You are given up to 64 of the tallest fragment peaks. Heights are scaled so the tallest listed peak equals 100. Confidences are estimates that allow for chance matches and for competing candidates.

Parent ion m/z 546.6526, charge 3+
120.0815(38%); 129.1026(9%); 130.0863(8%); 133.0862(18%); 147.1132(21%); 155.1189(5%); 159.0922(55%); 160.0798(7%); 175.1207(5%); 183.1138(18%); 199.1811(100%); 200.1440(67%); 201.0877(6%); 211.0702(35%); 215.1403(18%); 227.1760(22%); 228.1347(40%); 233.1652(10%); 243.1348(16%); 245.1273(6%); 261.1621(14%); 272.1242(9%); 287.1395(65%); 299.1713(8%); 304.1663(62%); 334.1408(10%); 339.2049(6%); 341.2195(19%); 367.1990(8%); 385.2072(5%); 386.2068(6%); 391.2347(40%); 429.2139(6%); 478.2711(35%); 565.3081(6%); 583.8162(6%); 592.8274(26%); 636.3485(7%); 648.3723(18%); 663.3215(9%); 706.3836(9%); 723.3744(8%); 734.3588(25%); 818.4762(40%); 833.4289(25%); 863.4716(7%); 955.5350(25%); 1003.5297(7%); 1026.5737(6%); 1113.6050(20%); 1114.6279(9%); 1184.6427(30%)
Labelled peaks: imm F 120.0815, y1-H2O 129.1026, y1-NH3 130.0863, y1 147.1132, a2 199.1811, b2 227.1760, int(IN) 228.1347, int(PF) 245.1273, int(NIA) 299.1713, b3 341.2195, int(NIAS) 386.2068, y3 391.2347, y4 478.2711, y12-H2O²⁺ 583.8162, y12²⁺ 592.8274, y6 648.3723, y14²⁺ 706.3836, y8 818.4762, y9 955.5350, y10 1026.5737, y11 1113.6050, y12 1184.6427
Shortlist: {"IINIASAHGLVASPFK": "99%"}
Mods: none
Formula: C76H124N20O20
Precursor error: +3.6 ppm
Intensity explained: 49%
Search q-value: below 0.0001
Protein's organism: Brucella abortus
Residues whose order the peaks leave open: G9-L10, V11-A12, P14-F15

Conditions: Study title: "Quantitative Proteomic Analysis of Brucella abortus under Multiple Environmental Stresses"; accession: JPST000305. The sample material stems from Brucella abortus. Sample details: strain: 104-M; material: cells. The peptides result from digestion with trypsin. The data come from Q Exactive.